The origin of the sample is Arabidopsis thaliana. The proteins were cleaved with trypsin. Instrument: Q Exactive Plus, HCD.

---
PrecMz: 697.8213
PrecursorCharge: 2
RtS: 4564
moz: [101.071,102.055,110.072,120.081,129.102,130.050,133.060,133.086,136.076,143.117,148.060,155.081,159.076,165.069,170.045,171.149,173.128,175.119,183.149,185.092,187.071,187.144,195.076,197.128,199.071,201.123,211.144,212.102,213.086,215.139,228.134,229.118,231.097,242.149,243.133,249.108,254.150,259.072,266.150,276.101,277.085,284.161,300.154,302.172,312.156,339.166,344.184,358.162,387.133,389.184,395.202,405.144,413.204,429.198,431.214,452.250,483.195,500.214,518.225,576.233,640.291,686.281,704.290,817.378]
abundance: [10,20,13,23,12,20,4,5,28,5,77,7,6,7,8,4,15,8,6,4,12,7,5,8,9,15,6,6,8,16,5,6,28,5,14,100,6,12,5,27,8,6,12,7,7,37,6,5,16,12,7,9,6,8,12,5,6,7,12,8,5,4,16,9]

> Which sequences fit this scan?
ADLEM[Oxidation]QIESLTE 0.99

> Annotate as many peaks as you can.
Q immonium = 101.071; E immonium = 102.055; y1-18 = 130.050; y1 = 148.060; a2 = 159.076; b2 = 187.071; y2-18 = 231.097; y2 = 249.108; int. SLT-18 = 284.161; b3 = 300.154; int. SLT = 302.172; y3-18 = 344.184; int. DLE = 358.162; int. EM[Oxidation]Q-18 = 387.133; int. M[Oxidation]QI = 389.184; int. EM[Oxidation]Q = 405.144; b4 = 429.198; y4-18 = 431.214; int. LEM[Oxidation]Q = 518.225; b5 = 576.233; b6-64 = 640.291; b6-18 = 686.281; b6 = 704.290; b7 = 817.378